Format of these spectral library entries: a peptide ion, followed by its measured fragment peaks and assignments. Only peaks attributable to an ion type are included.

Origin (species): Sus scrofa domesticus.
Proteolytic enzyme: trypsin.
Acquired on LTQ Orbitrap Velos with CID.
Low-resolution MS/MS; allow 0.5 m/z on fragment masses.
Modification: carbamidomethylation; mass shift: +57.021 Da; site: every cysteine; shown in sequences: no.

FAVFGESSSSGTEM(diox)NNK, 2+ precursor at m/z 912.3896
Peak: 999.47 / 999 y9+, Peak: 1173.47 / 891 y11+, Peak: 825.42 / 799 y7+ or b8+, Peak: 1359.62 / 696 y13+, Peak: 1086.46 / 546 y10+, Peak: 754.13 / 444 y14++, Peak: 538.25 / 347 y4+, Peak: 1174.59 / 334 y11+ M+1, Peak: 1506.62 / 289 y14+, Peak: 1302.52 / 208 y12+
Peak: 667.29 / 194 y5+, Peak: 1000.46 / 194 y9+ M+1, Peak: 504.21 / 192 b5-H2O+, Peak: 651.37 / 190 b6+, Peak: 1087.63 / 179 y10+ M+1, Peak: 1284.50 / 170 y12-H2O+, Peak: 1360.61 / 160 y13+ M+1, Peak: 768.44 / 155 y6+, Peak: 1157.60 / 145 b12+, Peak: 1303.63 / 136 y12+ M+1
Peak: 1341.59 / 127 y13-H2O+, Peak: 1342.60 / 102 y13-H2O+ M+1, Peak: 375.36 / 100 y3+, Peak: 522.24 / 96 b5+, Peak: 1507.68 / 95 y14+ M+1, Peak: 494.31 / 94 a5+, Peak: 668.40 / 76 y5+ M+1
Estimated confidence: 90%